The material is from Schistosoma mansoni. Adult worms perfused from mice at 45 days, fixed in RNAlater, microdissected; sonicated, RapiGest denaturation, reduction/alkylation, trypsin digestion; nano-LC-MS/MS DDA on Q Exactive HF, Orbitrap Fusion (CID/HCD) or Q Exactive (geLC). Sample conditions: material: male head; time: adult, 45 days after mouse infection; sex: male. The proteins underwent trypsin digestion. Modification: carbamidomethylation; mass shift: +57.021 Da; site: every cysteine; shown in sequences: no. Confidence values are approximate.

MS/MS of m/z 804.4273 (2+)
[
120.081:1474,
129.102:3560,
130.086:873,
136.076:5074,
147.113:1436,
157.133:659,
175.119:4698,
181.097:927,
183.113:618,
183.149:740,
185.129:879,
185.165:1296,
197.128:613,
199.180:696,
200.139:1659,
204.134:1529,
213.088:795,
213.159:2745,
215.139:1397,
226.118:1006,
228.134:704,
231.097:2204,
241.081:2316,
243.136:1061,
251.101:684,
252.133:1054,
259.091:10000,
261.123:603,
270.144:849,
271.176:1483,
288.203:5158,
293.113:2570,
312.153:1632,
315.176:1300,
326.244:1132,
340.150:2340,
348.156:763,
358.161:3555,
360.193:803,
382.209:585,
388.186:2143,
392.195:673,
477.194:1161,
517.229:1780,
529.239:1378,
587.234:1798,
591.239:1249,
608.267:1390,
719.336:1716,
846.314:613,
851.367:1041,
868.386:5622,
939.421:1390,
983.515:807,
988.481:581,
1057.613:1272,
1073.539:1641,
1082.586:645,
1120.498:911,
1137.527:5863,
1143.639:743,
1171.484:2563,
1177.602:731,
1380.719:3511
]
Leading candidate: NIPPIHAVQTAFDGK
Confidence in the match: 0.30
Matched peaks: y1 147.11 | y2 204.13 | y10 1073.54 | y13 1380.72 | b2 228.13 | y1-H2O 129.10 | y1-NH3 130.09 | a2 200.14 | immonium F 120.08